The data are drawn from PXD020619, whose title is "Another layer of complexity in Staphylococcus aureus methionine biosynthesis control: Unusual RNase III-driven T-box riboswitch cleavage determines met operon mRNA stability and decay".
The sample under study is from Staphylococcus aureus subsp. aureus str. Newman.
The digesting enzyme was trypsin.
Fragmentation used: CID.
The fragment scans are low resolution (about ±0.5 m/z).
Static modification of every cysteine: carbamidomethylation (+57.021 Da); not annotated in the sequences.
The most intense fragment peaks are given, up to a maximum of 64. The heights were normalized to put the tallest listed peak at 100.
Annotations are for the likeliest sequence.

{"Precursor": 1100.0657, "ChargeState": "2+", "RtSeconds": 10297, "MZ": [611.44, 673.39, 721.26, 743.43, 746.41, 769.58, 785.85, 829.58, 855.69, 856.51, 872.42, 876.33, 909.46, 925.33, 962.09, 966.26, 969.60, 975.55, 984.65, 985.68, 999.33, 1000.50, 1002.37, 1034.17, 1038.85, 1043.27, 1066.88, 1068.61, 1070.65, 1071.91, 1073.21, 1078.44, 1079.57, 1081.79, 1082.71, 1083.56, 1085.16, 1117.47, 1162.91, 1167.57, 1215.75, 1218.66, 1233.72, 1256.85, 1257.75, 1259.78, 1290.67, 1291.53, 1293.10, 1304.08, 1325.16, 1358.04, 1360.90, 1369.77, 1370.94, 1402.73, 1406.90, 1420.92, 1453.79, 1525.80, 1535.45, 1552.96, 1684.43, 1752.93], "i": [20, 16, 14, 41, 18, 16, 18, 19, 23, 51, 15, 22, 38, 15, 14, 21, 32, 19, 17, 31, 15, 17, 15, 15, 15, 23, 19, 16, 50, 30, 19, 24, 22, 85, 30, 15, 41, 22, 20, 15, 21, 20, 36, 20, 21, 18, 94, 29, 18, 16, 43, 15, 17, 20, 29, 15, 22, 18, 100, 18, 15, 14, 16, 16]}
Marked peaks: {"743.43": "y6", "856.51": "y7", "969.60": "y8", "1070.65": "y9", "1233.72": "y10", "1290.67": "y11", "1453.79": "y12", "746.41": "b7", "909.46": "b8", "1552.96": "y13 or b14-H2O", "1291.53": "y11 13C"}
Assignment: ALALDYVYGYTIINDITDR(+10.01) (90%)
Formula: C94[13C]6H153N19[15N]4O32
Monoisotopic mass: 2198.1135 Da
Cleavages seen: 7 of 18
Protein: Uncharacterized protein SAV0968 (SAV0968, Q99VC2)
Organism: Staphylococcus aureus